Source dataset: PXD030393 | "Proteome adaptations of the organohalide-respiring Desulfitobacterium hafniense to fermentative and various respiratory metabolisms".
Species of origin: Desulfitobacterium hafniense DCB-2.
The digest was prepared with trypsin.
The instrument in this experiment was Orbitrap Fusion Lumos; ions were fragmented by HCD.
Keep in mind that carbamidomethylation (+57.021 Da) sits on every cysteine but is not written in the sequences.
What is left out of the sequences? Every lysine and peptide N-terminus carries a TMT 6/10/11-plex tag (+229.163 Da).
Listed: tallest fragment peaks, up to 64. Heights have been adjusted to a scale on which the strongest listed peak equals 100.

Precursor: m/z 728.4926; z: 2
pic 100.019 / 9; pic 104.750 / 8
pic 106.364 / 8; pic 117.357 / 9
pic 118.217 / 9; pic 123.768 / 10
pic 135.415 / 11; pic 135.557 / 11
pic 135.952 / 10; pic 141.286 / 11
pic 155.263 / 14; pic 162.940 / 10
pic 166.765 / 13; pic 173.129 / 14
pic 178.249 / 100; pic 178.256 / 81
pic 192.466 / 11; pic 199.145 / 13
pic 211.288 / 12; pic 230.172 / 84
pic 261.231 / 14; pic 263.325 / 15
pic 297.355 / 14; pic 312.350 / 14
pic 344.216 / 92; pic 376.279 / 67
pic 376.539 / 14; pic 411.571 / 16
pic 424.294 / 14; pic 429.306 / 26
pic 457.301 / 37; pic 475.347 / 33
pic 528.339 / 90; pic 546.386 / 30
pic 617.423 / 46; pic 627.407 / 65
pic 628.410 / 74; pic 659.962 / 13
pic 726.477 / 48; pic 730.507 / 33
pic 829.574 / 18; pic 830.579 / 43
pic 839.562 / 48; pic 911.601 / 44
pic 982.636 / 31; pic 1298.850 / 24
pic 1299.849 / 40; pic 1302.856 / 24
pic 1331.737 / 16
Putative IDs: {"NLAVVLAAVK": "firm"}
Elemental formula: C62[13C]8H124N14[15N]2O16
Theoretical neutral mass: 1454.9590 Da
Share of listed intensity explained: 49%
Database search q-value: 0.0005
Taxon: Desulfitobacterium hafniense
Stretches of unproven order: none
Matched peaks:
376.279	y1
475.347	y2
546.386	y3
617.423	y4
730.507	y5
829.574	y6
344.216	b1
457.301	b2
528.339	b3
627.407	b4
726.477	b5
839.562	b6
429.306	a2
199.145	VV internal
230.172	tag ion